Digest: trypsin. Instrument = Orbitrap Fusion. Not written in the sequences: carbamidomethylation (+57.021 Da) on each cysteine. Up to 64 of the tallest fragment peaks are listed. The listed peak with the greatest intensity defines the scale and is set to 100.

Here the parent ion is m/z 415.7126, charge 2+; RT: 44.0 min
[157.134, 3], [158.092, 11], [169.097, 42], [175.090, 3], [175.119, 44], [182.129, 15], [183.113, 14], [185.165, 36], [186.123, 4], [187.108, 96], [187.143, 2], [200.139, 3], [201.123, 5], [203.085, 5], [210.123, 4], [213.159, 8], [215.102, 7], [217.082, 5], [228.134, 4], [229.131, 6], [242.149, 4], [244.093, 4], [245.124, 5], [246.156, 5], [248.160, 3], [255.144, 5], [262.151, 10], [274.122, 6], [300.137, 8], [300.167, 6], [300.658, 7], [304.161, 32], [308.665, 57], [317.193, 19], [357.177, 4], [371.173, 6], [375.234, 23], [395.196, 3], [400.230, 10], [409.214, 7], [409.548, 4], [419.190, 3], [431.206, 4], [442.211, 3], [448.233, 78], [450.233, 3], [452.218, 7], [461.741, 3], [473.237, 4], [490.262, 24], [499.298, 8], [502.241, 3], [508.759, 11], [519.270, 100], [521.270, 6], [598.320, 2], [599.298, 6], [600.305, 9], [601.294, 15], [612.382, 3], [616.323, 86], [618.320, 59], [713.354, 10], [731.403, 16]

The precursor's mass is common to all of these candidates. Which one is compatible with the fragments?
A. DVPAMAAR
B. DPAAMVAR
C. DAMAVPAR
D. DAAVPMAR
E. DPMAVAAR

Option A, DVPAMAAR.

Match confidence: 99%
Fragment ions:
ion	m/z
y1-17	158.092
internal-PA	169.097
internal-AM-28	175.090
y1	175.119
a2	187.108
internal-AM	203.085
b2	215.102
y2-17	229.131
y2	246.156
internal-AMA	274.122
internal-PAM	300.137
y3-17	300.167
y6^2	308.665
y3	317.193
internal-PAMA	371.173
y4-17	431.206
internal-PAMAA	442.211
y4	448.233
y5-17	502.241
y5	519.270
y6-17	599.298
y6	616.323
Probably co-isolated: VLQDISR (2+), giving b2 213.159, y2 262.151, y3 375.234, y4 490.262, y5 618.320, y6 731.403